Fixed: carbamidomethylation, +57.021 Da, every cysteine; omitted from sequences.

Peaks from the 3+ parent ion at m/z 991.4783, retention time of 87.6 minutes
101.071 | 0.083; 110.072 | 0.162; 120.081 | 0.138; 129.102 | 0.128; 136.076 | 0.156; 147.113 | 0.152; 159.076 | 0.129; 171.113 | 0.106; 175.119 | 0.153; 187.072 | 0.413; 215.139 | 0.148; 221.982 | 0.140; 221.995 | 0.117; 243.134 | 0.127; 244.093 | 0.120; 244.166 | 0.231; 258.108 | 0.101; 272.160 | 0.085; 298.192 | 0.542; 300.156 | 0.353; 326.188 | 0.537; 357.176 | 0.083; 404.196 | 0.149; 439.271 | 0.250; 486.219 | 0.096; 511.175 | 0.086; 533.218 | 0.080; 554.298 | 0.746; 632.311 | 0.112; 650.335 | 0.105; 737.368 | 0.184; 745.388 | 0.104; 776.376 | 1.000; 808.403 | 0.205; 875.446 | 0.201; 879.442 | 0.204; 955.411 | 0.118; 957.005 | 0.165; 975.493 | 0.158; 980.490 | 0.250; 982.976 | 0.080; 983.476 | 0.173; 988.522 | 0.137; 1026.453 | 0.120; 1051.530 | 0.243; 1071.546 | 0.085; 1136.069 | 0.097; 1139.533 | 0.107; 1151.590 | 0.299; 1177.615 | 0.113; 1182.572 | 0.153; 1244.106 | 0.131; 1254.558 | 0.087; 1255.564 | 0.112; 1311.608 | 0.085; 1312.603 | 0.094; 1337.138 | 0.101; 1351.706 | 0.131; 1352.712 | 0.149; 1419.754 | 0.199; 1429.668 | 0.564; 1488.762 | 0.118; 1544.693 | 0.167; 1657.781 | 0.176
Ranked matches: {"GEIGESEEN[+0.9840]NPLDVHSIYIVPFQCPK": "very weak, 35%", "GEIGESEENN[+0.9840]PLDVHSIYIVPFQCPK": "very weak, 35%", "GEIGESEENNPLDVHSIYIVPFQCPK at M+1": "very weak, 20%"}
Source protein: Zinc finger protein 770 (ZNF770, Q6IQ21)
Marked peaks (best match): 147.11 (y1), 244.17 (y2), 404.20 (y3), 776.38 (y6), 875.45 (y7), 988.52 (y8), 1151.59 (y9), 1351.71 (y11), 1488.76 (y12), 957.01 (y16^2), 1071.55 (y18^2), 1136.07 (y19^2), 1244.11 (y21^2), 1337.14 (y23^2), 187.07 (b2), 300.16 (b3), 357.18 (b4), 486.22 (b5), 129.10 (y1-H2O), 159.08 (a2), 272.16 (a3), 533.22 (internal PFQC), 101.07 (imm(Q)), 110.07 (imm(H)), 120.08 (imm(F)), 136.08 (imm(Y)), 1352.71 (y11 13C)

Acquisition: In terms of species, the sample is from Homo sapiens. Sample conditions: material: bladder tissue; method: LC-MS/MS, Q Exactive HF. Acquired with HCD fragmentation.